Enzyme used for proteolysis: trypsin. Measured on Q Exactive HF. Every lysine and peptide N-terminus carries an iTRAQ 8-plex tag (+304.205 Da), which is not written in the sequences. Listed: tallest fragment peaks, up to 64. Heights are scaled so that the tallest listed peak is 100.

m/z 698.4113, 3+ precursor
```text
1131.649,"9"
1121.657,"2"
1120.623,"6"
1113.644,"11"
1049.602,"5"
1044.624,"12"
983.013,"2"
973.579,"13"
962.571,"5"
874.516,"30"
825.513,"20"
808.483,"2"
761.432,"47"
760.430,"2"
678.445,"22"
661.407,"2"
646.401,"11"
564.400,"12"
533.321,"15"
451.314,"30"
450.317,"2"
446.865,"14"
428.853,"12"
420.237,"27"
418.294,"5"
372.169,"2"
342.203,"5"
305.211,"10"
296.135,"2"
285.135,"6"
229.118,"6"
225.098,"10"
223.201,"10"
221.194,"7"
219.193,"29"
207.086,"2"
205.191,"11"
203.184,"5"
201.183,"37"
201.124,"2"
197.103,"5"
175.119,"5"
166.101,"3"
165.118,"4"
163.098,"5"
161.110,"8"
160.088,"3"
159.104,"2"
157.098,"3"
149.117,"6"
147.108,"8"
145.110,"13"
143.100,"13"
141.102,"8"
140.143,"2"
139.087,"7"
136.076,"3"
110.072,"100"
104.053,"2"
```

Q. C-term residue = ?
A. The residue is lysine (K).

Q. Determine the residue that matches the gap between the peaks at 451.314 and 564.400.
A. The observed gap, 113.086, agrees with the residue mass of leucine or isoleucine (L/I), 113.084.

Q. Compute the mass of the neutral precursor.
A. With 1.00728 as the proton mass, (m/z − 1.00728) × 3 = 2092.212 Da.

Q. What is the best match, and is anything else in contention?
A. DLLDLVASHFNLK
Conf.: 99%

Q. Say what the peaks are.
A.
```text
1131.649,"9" b(8)
1121.657,"2" ?
1120.623,"6" y(7)
1113.644,"11" b(8)-H2O
1049.602,"5" y(6)
1044.624,"12" b(7)
983.013,"2" ?
973.579,"13" b(6)
962.571,"5" y(5)
874.516,"30" b(5)
825.513,"20" y(4)
808.483,"2" y(4)-NH3
761.432,"47" b(4)
760.430,"2" ?
678.445,"22" y(3)
661.407,"2" y(3)-NH3
646.401,"11" b(3)
564.400,"12" y(2)
533.321,"15" b(2)
451.314,"30" y(1)
450.317,"2" ?
446.865,"14" ?
428.853,"12" ?
420.237,"27" b(1)
418.294,"5" ?
372.169,"2" ?
342.203,"5" internal LLD
305.211,"10" cleaved tag
296.135,"2" internal ASH
285.135,"6" internal HF
229.118,"6" internal LD
225.098,"10" internal SH
223.201,"10" ?
221.194,"7" ?
219.193,"29" ?
207.086,"2" internal SH-H2O
205.191,"11" ?
203.184,"5" ?
201.183,"37" ?
201.124,"2" internal LD-CO
197.103,"5" internal SH-CO
175.119,"5" ?
166.101,"3" ?
165.118,"4" ?
163.098,"5" ?
161.110,"8" ?
160.088,"3" ?
159.104,"2" ?
157.098,"3" ?
149.117,"6" ?
147.108,"8" ?
145.110,"13" ?
143.100,"13" ?
141.102,"8" ?
140.143,"2" ?
139.087,"7" ?
136.076,"3" ?
110.072,"100" imm H
104.053,"2" ?
```

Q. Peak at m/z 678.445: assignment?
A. The ion at m/z 678.445 is y(3), corresponding to the last 3 residues (NLK), charge 1+.